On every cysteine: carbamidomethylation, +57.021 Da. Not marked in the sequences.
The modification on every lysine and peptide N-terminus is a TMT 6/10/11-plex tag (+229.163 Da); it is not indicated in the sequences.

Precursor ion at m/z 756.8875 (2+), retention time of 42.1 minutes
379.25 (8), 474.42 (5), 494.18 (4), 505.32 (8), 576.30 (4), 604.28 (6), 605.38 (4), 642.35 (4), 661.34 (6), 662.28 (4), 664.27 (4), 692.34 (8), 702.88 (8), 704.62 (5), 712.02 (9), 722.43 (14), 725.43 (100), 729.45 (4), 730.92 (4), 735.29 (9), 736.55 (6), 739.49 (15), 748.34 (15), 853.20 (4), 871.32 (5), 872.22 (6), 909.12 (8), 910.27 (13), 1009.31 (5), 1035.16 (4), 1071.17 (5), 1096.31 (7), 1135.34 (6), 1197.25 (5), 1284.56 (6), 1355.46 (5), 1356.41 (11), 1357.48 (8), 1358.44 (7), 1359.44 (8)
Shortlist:
* STSVGPLYSGCR, probability 90%
PTMs: only the fixed ones
Protein: Mucin-16 (MUC16, Q8WXI7)
Organism: Homo sapiens
Observed mass: 1511.760 Da
Order not fixed by the main ion series: S1-S3, P6-L7, Y8-R12
Ions assigned:
379.25 8 unassigned
474.42 5 unassigned
494.18 4 unassigned
505.32 8 b3
576.30 4 a4
604.28 6 b4
605.38 4 unassigned
642.35 4 y5
661.34 6 b5
662.28 4 unassigned
664.27 4 unassigned
692.34 8 unassigned
702.88 8 unassigned
704.62 5 unassigned
712.02 9 unassigned
722.43 14 unassigned
725.43 100 unassigned
729.45 4 unassigned
730.92 4 unassigned
735.29 9 unassigned
736.55 6 unassigned
739.49 15 unassigned
748.34 15 unassigned
853.20 4 unassigned
871.32 5 b7
872.22 6 unassigned
909.12 8 unassigned
910.27 13 unassigned
1009.31 5 unassigned
1035.16 4 unassigned
1071.17 5 unassigned
1096.31 7 unassigned
1135.34 6 unassigned
1197.25 5 unassigned
1284.56 6 unassigned
1355.46 5 unassigned
1356.41 11 unassigned
1357.48 8 unassigned
1358.44 7 unassigned
1359.44 8 unassigned

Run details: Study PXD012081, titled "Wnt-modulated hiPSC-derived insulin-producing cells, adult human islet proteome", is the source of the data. The analysed material came from Homo sapiens. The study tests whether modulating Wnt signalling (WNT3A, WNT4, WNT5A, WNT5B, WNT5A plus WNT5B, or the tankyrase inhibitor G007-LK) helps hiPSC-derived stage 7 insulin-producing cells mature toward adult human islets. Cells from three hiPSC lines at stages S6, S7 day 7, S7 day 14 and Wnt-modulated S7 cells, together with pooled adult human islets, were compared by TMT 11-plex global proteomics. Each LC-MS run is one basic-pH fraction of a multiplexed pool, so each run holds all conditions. Conditions of this sample: run type: fraction series; material: hiPSC-derived pancreatic endocrine cells and adult pancreatic islets (mixed in TMT pool); extract: basic pH reversed-phase peptide fraction. The proteins underwent trypsin digestion. Instrument: Orbitrap Fusion, CID. Fragment masses are of low resolution, good to about 0.5 m/z.